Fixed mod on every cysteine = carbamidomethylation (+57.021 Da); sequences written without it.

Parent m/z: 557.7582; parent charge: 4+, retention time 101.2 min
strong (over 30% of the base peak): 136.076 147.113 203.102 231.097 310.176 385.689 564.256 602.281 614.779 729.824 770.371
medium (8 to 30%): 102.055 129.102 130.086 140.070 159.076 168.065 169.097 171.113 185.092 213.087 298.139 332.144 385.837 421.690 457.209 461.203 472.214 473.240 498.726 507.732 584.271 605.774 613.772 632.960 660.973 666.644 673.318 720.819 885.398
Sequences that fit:
1. TETPFGRCHSAVDPAEYYK (99%)
Formula: C98H142N26O32S; Theoretical neutral mass: 2227.0004 Da; Bond coverage: 9 of 18; Protein: Mucin-2 (MUC2, Q02817); Taxon: Homo sapiens; Precursor neutral mass: 2227.004 Da; Order not shown by the fragments: T1-E2, P4-V12
Peak identities:
* 102.055 = immonium E
* 129.102 = y1-H2O+
* 130.086 = y1-NH3+
* 136.076 = immonium Y
* 147.113 = y1+
* 159.076 = internal-SA
* 169.097 = internal-PA
* 171.113 = internal-AV
* 203.102 = a2+
* 213.087 = b2-H2O+
* 231.097 = b2+
* 298.139 = internal-PAE
* 310.176 = y2+
* 332.144 = b3+
* 385.689 = y6++
* 461.203 = internal-PAEY
* 473.240 = y3+
* 584.271 = y4-H2O+
* 602.281 = y4+
* 613.772 = b11-H2O++
* 632.960 = y16+++
* 666.644 = y17+++
* 673.318 = y5+
* 720.819 = b13-H2O++
* 729.824 = b13++
* 770.371 = y6+
* 885.398 = y7+

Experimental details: The sample was sourced from Homo sapiens. Conditions of this sample: material: colorectal tissue, microdissected cells (FFPE); clinical group: adenoma. Proteolysis: trypsin. MS2 fragmentation method: HCD.